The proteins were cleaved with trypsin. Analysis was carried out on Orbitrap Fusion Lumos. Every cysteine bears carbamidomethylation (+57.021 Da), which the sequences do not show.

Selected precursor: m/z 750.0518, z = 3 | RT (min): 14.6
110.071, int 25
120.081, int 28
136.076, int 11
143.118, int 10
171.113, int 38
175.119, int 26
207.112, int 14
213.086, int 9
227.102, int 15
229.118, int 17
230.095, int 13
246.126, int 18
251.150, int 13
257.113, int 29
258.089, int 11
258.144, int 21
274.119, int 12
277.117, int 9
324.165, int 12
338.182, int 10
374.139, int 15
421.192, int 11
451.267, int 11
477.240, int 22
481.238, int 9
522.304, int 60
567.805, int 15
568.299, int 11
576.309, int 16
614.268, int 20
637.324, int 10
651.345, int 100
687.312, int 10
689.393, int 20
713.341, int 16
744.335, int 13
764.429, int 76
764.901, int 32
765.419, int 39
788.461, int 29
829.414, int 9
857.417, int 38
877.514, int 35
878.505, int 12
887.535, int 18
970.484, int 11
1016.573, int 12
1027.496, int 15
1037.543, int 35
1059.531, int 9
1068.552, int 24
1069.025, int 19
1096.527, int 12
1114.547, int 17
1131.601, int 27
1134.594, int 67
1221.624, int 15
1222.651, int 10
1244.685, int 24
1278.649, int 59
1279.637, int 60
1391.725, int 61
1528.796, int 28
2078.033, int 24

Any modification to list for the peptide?
No, none.

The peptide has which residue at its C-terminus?
The residue is arginine (R).

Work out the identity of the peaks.
y5 (651.345), y6 (764.429), y9 (1134.594), y12 (1391.725), y4 (522.304), y11 (1278.649), b2 (171.113), b8 (857.417), y7 (877.514), y8 (1037.543), y13²⁺ (764.901), y13 (1528.796), Imm-F (120.081), y1 (175.119), Imm-H (110.071), y18 (2078.033), b3 (258.144), internal-CL-CO (246.126), b11 (1114.547), y10 (1221.624), y9²⁺ (567.805), internal-HL (251.150), internal-PC-CO (230.095), internal-SVH (324.165), b11-H2O (1096.527), internal-CL (274.119), internal-PC (258.089), Imm-Y (136.076), y3 (451.267), a2 (143.118), y2 (338.182), a8 (829.414), y19-NH3²⁺ (1059.531), internal-FE (277.117)

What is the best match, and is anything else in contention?
LGSFESVHLGSPCLLEALYR (99%)

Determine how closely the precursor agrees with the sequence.
Expected m/z 750.0525; deviation -1.0 ppm.

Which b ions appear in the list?
b2, b3, b8 and b11.

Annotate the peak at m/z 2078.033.
m/z 2078.033 is assigned as y18, that is, the last 18 residues (SFESVHLGSPCLLEALYR), charge 1+.